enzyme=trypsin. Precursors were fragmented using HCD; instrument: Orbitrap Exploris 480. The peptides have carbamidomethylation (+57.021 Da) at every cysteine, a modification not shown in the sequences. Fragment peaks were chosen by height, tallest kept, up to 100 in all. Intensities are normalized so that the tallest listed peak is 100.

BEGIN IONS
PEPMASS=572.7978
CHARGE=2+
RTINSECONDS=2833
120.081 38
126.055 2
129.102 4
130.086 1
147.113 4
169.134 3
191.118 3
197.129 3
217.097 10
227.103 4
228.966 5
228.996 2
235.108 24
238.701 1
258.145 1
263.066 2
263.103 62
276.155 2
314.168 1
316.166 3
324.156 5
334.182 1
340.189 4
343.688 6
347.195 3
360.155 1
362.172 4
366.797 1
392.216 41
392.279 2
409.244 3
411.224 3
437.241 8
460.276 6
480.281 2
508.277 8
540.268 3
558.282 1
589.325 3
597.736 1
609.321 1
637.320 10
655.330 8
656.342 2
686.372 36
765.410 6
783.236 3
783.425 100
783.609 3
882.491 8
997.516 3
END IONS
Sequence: FDVPPELAEK (99%)
Monoisotopic mass: 1143.5812 Da
Precursor mass error: -0.1 ppm
Cleavages seen: 9 of 9
Measured neutral mass: 1143.581 Da
Peak labels: y7 = 783.43, b2 = 263.10, y7^2 = 392.22, immonium F = 120.08, y6 = 686.37, a2 = 235.11, int. PPELAE = 637.32, y8 = 882.49, int. PPELA = 508.28, int. PPEL = 437.24, y4 = 460.28, y7-H2O = 765.41, y6^2 = 343.69, int. PPE = 324.16, y1-H2O = 129.10, int. PE = 227.10, b3 = 362.17, int. PEL = 340.19, y1 = 147.11, y9 = 997.52, y3 = 347.20, int. VP = 197.13, int. VP-CO = 169.13, int. PELA = 411.22, int. PELAE = 540.27, y5 = 589.33, y2 = 276.16, y1-NH3 = 130.09, y2-H2O = 258.15